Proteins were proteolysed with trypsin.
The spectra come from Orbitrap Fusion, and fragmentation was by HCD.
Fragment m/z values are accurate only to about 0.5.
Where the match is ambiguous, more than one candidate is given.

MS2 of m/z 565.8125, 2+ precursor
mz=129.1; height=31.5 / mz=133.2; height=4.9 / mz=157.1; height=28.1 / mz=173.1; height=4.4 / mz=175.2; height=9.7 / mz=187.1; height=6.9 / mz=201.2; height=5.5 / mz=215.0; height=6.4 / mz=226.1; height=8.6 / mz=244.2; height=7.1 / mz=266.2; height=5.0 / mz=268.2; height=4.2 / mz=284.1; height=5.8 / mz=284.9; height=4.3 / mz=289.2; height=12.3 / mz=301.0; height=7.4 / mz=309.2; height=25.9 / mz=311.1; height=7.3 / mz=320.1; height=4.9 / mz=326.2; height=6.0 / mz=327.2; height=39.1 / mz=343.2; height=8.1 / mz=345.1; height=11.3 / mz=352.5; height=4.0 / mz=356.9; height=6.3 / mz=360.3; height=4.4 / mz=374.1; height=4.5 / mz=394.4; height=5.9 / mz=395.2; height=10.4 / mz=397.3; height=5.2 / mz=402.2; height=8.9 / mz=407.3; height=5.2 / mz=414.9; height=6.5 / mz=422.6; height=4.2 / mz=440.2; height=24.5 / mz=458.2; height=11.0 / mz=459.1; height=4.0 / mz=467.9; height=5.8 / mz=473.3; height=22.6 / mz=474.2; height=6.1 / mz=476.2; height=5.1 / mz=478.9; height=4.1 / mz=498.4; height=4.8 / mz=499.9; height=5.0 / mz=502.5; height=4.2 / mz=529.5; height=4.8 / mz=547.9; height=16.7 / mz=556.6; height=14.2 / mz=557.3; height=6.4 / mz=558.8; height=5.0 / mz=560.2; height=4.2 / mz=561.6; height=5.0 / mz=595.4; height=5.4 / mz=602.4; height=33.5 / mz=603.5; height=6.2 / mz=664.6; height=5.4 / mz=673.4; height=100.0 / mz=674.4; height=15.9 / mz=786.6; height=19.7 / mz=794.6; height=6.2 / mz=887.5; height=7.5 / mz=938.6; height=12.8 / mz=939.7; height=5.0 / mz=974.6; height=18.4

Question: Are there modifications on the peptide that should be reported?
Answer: Yes, this peptide has carbamylation on the N-terminus.

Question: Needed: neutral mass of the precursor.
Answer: It is 1129.610 Da, since (m/z − 1.00728) × 2 gives that value.

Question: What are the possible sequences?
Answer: [Carbamyl]-LSTIAEAINR [very likely, 90%]

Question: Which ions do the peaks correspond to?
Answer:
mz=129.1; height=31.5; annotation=a1 / mz=133.2; height=4.9; annotation=? / mz=157.1; height=28.1; annotation=b1 / mz=173.1; height=4.4; annotation=? / mz=175.2; height=9.7; annotation=y1 / mz=187.1; height=6.9; annotation=? / mz=201.2; height=5.5; annotation=? / mz=215.0; height=6.4; annotation=? / mz=226.1; height=8.6; annotation=b2-H2O / mz=244.2; height=7.1; annotation=b2 / mz=266.2; height=5.0; annotation=? / mz=268.2; height=4.2; annotation=? / mz=284.1; height=5.8; annotation=? / mz=284.9; height=4.3; annotation=? / mz=289.2; height=12.3; annotation=y2 / mz=301.0; height=7.4; annotation=? / mz=309.2; height=25.9; annotation=? / mz=311.1; height=7.3; annotation=? / mz=320.1; height=4.9; annotation=? / mz=326.2; height=6.0; annotation=? / mz=327.2; height=39.1; annotation=b3-H2O / mz=343.2; height=8.1; annotation=? / mz=345.1; height=11.3; annotation=b3 / mz=352.5; height=4.0; annotation=? / mz=356.9; height=6.3; annotation=? / mz=360.3; height=4.4; annotation=? / mz=374.1; height=4.5; annotation=? / mz=394.4; height=5.9; annotation=? / mz=395.2; height=10.4; annotation=? / mz=397.3; height=5.2; annotation=? / mz=402.2; height=8.9; annotation=y3 / mz=407.3; height=5.2; annotation=? / mz=414.9; height=6.5; annotation=? / mz=422.6; height=4.2; annotation=? / mz=440.2; height=24.5; annotation=b4-H2O / mz=458.2; height=11.0; annotation=b4 / mz=459.1; height=4.0; annotation=b4 isotope / mz=467.9; height=5.8; annotation=? / mz=473.3; height=22.6; annotation=y4 / mz=474.2; height=6.1; annotation=y4 isotope / mz=476.2; height=5.1; annotation=? / mz=478.9; height=4.1; annotation=? / mz=498.4; height=4.8; annotation=? / mz=499.9; height=5.0; annotation=? / mz=502.5; height=4.2; annotation=? / mz=529.5; height=4.8; annotation=? / mz=547.9; height=16.7; annotation=? / mz=556.6; height=14.2; annotation=prec-H2O²⁺ / mz=557.3; height=6.4; annotation=? / mz=558.8; height=5.0; annotation=? / mz=560.2; height=4.2; annotation=? / mz=561.6; height=5.0; annotation=? / mz=595.4; height=5.4; annotation=? / mz=602.4; height=33.5; annotation=y5 / mz=603.5; height=6.2; annotation=y5 isotope / mz=664.6; height=5.4; annotation=? / mz=673.4; height=100.0; annotation=y6 / mz=674.4; height=15.9; annotation=y6 isotope / mz=786.6; height=19.7; annotation=y7 / mz=794.6; height=6.2; annotation=? / mz=887.5; height=7.5; annotation=y8 / mz=938.6; height=12.8; annotation=b9-H2O / mz=939.7; height=5.0; annotation=b9-H2O isotope / mz=974.6; height=18.4; annotation=y9